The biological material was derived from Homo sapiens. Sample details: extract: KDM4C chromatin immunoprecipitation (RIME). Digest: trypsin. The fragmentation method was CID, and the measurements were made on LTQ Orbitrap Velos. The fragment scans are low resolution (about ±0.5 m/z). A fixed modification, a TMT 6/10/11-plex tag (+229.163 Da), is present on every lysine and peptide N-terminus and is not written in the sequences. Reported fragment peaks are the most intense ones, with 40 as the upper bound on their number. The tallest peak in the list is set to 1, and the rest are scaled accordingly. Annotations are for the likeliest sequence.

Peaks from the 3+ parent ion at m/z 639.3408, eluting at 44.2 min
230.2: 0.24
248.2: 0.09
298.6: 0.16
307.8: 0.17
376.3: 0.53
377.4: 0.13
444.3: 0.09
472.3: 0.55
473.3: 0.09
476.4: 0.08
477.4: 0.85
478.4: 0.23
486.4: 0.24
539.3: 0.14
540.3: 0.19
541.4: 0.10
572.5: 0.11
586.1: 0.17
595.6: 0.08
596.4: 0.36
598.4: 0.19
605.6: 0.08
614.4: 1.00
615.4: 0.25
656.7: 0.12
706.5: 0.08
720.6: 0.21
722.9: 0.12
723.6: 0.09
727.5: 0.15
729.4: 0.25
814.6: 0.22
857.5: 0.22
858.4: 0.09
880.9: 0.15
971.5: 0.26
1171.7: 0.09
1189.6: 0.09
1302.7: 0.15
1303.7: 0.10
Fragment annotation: y1 = 376.3, y2 = 477.4, y3 = 614.4, y3²⁺ = 307.8, y4 = 727.5, y5 = 814.6, y11²⁺ = 722.9, b2 = 472.3, b4 = 598.4, b5 = 729.4, b6 = 857.5, b7 = 971.5, b7²⁺ = 486.4, b9 = 1189.6, b9²⁺ = 595.6, b10 = 1302.7, b11²⁺ = 720.6, y3-H2O = 596.4, a2 = 444.3, y1+i = 377.4, y2+i = 478.4, y3+i = 615.4, b6+i = 858.4, b10+i = 1303.7
Sequence: LES[Dehydrated]GMQNMSIHTK (90%)
Chemical formula: C76[13C]8H140N20[15N]2O24S2 | Share of listed intensity explained: 77% | Backbone bonds with an ion: 10 of 12 | Species: Homo sapiens | Stretches of unproven order: L1-E2, S3-G4